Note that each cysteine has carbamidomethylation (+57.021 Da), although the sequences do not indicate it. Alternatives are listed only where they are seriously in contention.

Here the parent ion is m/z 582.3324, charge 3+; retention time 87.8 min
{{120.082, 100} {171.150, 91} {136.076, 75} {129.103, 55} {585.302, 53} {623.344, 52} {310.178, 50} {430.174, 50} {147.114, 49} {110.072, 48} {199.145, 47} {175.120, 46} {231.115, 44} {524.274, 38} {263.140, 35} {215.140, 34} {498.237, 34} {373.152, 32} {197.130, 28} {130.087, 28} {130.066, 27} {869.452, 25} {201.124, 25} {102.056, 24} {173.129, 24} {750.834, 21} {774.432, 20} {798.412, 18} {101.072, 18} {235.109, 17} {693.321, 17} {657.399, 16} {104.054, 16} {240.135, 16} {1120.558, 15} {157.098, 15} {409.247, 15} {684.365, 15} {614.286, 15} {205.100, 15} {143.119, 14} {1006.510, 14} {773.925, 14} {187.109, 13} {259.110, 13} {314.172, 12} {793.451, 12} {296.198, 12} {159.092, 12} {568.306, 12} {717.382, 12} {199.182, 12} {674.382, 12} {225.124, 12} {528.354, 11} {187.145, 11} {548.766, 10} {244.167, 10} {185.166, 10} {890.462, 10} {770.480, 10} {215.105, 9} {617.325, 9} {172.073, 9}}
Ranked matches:
- VVLSILNHANVPSPER (very high)
Calculated mass: 1743.9632 Da
Backbone bonds with an ion: 10 of 15
Source protein: Inositol hexakisphosphate and diphosphoinositol-pentakisphosphate kinase (FOB64_003654, A0A8H6BY83)
Residues: 338-353
Species: Candida albicans
Order taken from the database: S4-I5, P12-E15
Peaks accounted for: 171.150 [a2] | 585.302 [y5] | 110.072 [H immonium] | 199.145 [b2] | 175.120 [y1] | 869.452 [y8] | 102.056 [E immonium] | 774.432 [y14^2 13C] | 798.412 [y7] | 1120.558 [y10] | 684.365 [y6] | 1006.510 [y9] | 773.925 [y14^2] | 717.382 [y13^2] | 617.325 [y11^2]

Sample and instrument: The sample derives from Candida albicans. The sample: material: isolated mitochondria; extract: FASP trypsin digest. The proteins had been digested by trypsin. Instrument used: LTQ Orbitrap Elite. Fragmentation used: HCD.